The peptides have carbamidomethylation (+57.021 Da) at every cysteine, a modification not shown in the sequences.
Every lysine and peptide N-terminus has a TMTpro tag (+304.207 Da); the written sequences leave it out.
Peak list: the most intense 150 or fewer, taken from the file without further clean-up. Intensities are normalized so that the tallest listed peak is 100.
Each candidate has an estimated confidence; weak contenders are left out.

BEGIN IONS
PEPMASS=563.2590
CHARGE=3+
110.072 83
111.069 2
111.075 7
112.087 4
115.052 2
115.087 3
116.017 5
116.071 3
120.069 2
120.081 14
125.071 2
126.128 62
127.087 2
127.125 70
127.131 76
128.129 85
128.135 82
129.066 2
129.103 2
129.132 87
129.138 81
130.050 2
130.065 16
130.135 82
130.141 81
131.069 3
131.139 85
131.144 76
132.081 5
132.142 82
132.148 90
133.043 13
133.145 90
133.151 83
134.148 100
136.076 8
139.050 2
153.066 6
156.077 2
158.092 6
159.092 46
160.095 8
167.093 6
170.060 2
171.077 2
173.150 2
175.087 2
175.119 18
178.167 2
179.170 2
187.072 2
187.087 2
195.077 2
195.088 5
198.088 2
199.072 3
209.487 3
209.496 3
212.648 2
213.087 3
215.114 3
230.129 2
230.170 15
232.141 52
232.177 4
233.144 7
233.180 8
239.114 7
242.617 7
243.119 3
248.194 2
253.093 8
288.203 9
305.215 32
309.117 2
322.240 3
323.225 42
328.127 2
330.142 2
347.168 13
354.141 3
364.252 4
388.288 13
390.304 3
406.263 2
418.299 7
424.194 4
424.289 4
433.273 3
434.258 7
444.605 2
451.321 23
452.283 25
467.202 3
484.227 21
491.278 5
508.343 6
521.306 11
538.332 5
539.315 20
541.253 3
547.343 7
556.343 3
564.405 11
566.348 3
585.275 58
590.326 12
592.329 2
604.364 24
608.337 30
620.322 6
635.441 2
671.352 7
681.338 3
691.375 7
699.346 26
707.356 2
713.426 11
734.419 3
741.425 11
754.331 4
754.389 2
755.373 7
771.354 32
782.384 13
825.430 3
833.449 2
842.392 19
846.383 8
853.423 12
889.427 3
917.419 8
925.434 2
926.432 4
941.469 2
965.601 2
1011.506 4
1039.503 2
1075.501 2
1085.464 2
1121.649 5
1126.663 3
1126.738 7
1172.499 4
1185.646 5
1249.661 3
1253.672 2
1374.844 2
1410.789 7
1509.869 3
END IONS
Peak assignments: 175.12 -> y1 | 232.14 -> y2 | 347.17 -> y3 | 484.23 -> y4 | 242.62 -> y4(2+) | 585.28 -> y5 | 771.35 -> y6 | 842.39 -> y7 | 452.28 -> b1 | 539.32 -> b2 | 699.35 -> b3 | 846.38 -> b4 | 917.42 -> b5 | 158.09 -> y1-NH3 | 215.11 -> y2-NH3 | 330.14 -> y3-NH3 | 467.20 -> y4-NH3 | 754.33 -> y6-NH3 | 925.43 -> y8-CH4SO | 1085.46 -> y9-CH4SO | 1172.50 -> y10-CH4SO | 521.31 -> b2-H2O | 681.34 -> b3-H2O | 782.38 -> b4-CH4SO | 853.42 -> b5-CH4SO | 1039.50 -> b6-CH4SO | 424.29 -> a1 | 671.35 -> a3 | 889.43 -> a5 | 239.11 -> int TH | 253.09 -> int HD | 354.14 -> int THD | 110.07 -> H immonium | 112.09 -> R-NH3 immonium | 120.08 -> F immonium | 133.04 -> C(cam) immonium | 159.09 -> W immonium | 305.22 -> whole tag | 126.13 -> reporter ion | 127.13 -> reporter ion | 127.13 -> reporter ion | 128.13 -> reporter ion | 128.14 -> reporter ion | 129.13 -> reporter ion | 129.14 -> reporter ion | 130.14 -> reporter ion | 130.14 -> reporter ion | 131.14 -> reporter ion | 131.14 -> reporter ion | 132.14 -> reporter ion | 132.15 -> reporter ion | 133.15 -> reporter ion | 133.15 -> reporter ion | 134.15 -> reporter ion | 111.08 -> H immonium 13C | 160.10 -> W immonium 13C | 233.14 -> y2 13C | 243.12 -> y4(2+) 13C
Top candidate: FSCM(ox)AWTHDGR (99%)
PTMs: oxidation on M4
Formula: C66[13C]7H107N19[15N]2O21S2
Mass error: -0.9 ppm
Explained intensity: 80%
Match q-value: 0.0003
From protein: Prolyl endopeptidase (PREP, A0A9F2NVU7)
Residues: 173-183
Protein's organism: Python bivittatus
Observed mass: 1686.755 Da
Residues the ladder does not order: none

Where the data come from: Species sampled: Python bivittatus. The sample: material: heart ventricle tissue; mixed: pooled feeding timepoints (TMT multiplex). The digestion used trypsin. The experiment used Q Exactive HF-X as its mass spectrometer. Where isotope peaks gave a fragment's charge, it was converted to its singly charged m/z.